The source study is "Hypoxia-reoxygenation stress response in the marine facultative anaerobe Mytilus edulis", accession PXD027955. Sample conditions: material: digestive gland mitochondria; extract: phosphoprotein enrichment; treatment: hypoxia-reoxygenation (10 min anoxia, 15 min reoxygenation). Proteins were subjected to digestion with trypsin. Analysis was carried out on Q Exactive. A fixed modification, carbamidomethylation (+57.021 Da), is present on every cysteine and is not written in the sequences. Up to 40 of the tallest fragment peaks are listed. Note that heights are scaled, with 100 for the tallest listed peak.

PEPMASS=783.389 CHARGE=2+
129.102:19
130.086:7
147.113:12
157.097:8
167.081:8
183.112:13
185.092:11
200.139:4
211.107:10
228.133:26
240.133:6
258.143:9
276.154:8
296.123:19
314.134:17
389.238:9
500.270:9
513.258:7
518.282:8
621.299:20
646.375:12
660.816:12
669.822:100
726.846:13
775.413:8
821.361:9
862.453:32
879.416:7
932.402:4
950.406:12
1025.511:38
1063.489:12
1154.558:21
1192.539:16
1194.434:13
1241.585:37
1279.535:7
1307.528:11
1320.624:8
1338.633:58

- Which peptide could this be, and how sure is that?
  INPSEYSEKELEK
Match probability: 99%
Other possibilities: none

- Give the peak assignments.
  129.102 y(1)-H2O, 130.086 y(1)-NH3, 147.113 y(1), 157.097 int PS-CO, 167.081 int PS-H2O, 185.092 int PS, 200.139 a(2), 211.107 b(2)-NH3, 228.133 b(2), 258.143 y(2)-H2O, 276.154 y(2), 296.123 int PSE-H2O, 314.134 int PSE, 389.238 y(3), 500.270 y(4)-H2O, 513.258 y(8)++, 518.282 y(4), 621.299 y(10)++, 646.375 y(5), 660.816 y(11)-H2O++, 669.822 y(11)++, 726.846 y(12)++, 775.413 y(6), 862.453 y(7), 1025.511 y(8), 1154.558 y(9), 1241.585 y(10), 1320.624 y(11)-H2O, 1338.633 y(11)

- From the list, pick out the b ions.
  b2.

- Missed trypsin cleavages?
  1, C-terminal to K9.